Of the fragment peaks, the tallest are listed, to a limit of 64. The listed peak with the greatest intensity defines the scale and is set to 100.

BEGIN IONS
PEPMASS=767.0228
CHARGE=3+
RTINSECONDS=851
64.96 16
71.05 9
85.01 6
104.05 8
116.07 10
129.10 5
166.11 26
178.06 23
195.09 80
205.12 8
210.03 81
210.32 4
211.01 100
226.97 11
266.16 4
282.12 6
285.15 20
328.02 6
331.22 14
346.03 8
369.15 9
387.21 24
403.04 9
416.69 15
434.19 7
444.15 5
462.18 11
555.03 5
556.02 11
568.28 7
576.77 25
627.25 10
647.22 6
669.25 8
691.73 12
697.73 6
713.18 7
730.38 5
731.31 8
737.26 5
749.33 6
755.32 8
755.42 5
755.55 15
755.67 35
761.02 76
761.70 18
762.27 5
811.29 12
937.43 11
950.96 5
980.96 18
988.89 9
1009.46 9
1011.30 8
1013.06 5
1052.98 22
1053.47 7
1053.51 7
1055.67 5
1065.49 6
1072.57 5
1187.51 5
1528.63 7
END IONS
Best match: GHSGSAEGALEVC(cam)VGDQAQDRR
Confidence: very likely
Formula: C90H147N33O36S | Calculated monoisotopic mass: 2298.0407 Da | Precursor error: +2.5 ppm | Share of listed intensity explained: 32% | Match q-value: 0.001 | From protein: Actin related protein T3 (ACTRT3, A0A3Q2HJJ5) | Position in protein: 40-61 | Measured neutral mass: 2298.047 Da | Order not fixed by the main ion series: G1-H2, A6-L10, E11-D16, Q17-D20
Peak labels: y2++ 166.11 | b2 195.09 | b3 282.12 | y2 331.22 | internal HSGS 369.15 | y6++ 387.21 | b10++ 434.19 | prec-H2O+++ 761.02 | y17++ 937.43 | y18++ 980.96 | y19++ 1009.46 | y20++ 1052.98 | y10-NH3 1187.51

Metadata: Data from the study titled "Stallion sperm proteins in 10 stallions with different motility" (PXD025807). Origin (species): Equus caballus. Recorded for this sample: material: spermatozoa; method: reversed-phase UHPLC, positive ESI, Q-TOF, auto MS/MS, label-free. Proteins were digested with trypsin. Acquired with CID fragmentation.